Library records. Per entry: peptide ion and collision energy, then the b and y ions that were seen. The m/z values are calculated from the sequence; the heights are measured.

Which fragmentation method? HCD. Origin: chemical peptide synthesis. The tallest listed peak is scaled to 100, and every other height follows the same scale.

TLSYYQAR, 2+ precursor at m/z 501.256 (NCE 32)
175.12	4	y1
215.14	16	b2
246.16	2	y2
269.14	1	y4++
302.17	2	b3
350.67	1	y5++
374.21	5	y3
537.28	18	y4
700.34	16	y5
787.37	100	y6
900.46	2	y7

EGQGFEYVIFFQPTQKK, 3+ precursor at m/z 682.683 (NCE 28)
147.11	7	y1
187.07	5	b2
275.21	6	y2
301.19	9	y5++
315.13	8	b3
372.15	3	b4
403.27	2	y3
438.75	6	y7++
512.28	21	y8++
568.83	26	y9++
601.37	45	y5
618.36	28	y10++
699.89	57	y11++
729.43	12	y6
764.41	98	y12++
837.95	43	y13++
866.46	100	y14++
876.49	33	y7
930.49	7	y15++
959.00	5	y16++
1023.56	37	y8
1136.65	24	y9
1235.71	6	y10

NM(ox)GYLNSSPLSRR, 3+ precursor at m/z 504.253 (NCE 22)
175.12	1	y1
262.09	19	b2
314.70	1	y5++
319.11	2	b3
358.21	1	y6++
401.73	3	y7++
458.75	21	y8++
482.17	1	b4
515.29	20	y9++
596.83	16	y10++
625.34	100	y11++
698.85	5	y12++

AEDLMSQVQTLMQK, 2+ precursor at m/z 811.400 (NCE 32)
147.11	15	y1
201.09	22	b2
275.17	14	y2
316.11	100	b3
406.21	32	y3
429.20	32	b4
519.30	13	y4
560.24	10	b5
620.34	28	y5
748.40	19	y6
847.47	36	y7
874.40	8	b8
975.53	20	y8
1062.56	72	y9
1193.60	44	y10
1306.69	10	y11
1421.71	8	y12